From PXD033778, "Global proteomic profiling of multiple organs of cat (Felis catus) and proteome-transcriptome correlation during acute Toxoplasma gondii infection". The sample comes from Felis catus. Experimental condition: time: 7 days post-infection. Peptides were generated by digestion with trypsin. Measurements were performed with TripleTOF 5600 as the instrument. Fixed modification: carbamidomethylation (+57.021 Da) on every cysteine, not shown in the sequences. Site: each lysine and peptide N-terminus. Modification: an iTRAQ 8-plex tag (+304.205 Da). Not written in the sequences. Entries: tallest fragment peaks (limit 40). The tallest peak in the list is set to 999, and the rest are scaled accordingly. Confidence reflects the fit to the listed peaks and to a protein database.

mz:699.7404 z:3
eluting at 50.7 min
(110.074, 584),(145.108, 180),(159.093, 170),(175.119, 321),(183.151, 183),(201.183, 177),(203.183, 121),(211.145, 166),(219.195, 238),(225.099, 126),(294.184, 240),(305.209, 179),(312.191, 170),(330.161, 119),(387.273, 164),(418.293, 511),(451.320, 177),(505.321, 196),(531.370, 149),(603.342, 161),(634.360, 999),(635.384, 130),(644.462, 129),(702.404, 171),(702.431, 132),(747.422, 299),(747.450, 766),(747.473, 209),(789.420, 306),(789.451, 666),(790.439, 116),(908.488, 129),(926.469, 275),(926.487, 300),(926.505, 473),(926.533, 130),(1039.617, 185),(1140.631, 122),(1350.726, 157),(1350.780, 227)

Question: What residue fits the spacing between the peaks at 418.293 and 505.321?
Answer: Difference 87.028, in line with serine (S) (residue mass 87.032).

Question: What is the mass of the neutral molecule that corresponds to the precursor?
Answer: That works out to 2096.199 Da: (m/z − 1.00728) × 3.

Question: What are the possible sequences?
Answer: LSEIPLTLHSVSELVR (0.99)

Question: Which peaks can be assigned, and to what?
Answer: imm. H = 110.074 | y_1 = 175.119 | tag ion = 305.209 | int(PLT) = 312.191 | y_3 = 387.273 | b_1 = 418.293 | b_2 = 505.321 | y_5 = 603.342 | b_3 = 634.360 | y_6 = 702.404 | b_4 = 747.450 | y_7 = 789.451 | y_8-H2O = 908.488 | y_8 = 926.505 | y_10 = 1140.631 | y_12 = 1350.780

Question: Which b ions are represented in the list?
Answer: b1, b2, b3 and b4.

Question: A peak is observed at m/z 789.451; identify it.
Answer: Ion y_7 is the peak at m/z 789.451: the last 7 residues (SVSELVR), charge 1+.

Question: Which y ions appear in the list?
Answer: y1, y3, y5, y6, y7, y8, y10 and y12.